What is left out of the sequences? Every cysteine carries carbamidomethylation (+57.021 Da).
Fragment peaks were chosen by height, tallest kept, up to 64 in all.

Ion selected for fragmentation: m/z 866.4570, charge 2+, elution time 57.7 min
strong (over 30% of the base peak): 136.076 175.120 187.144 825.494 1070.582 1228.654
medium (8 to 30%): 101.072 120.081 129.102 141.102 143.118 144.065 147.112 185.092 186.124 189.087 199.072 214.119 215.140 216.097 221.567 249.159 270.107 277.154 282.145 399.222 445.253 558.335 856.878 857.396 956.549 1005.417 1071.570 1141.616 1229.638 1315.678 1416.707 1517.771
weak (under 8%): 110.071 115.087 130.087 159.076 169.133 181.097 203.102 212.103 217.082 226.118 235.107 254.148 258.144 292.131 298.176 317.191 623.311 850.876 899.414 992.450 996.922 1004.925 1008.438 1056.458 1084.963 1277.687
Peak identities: Q immonium at 101.072 | internal SA at 159.076 | y1 at 175.120 | internal TT-H2O at 185.092 | a2 at 187.144 | internal TS at 189.087 | internal TT at 203.102 | b2 at 215.140 | b3-H2O at 298.176 | y3 at 317.191 | b4-H2O at 399.222 | y4 at 445.253 | y5 at 558.335 | y8 at 825.494 | y9 at 956.549 | y10 at 1070.582 | y11 at 1141.616 | y12 at 1228.654 | y13 at 1315.678 | y15 at 1517.771
Candidates, best first: {"TLTTSSANMPAVLQAAR": 0.99}
Modifications: none
Intensity explained: 48%
Bonds covered: 11 of 16
Stretches of unproven order: T1-L2, P10-V12

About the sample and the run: The sample was taken from Homo sapiens. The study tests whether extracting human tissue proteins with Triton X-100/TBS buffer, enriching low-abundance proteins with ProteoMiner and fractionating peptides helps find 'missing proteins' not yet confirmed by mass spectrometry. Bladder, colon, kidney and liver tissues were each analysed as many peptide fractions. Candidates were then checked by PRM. The sample: material: liver tissue; method: LC-MS/MS, Q Exactive HF. Fragmentation mode: HCD.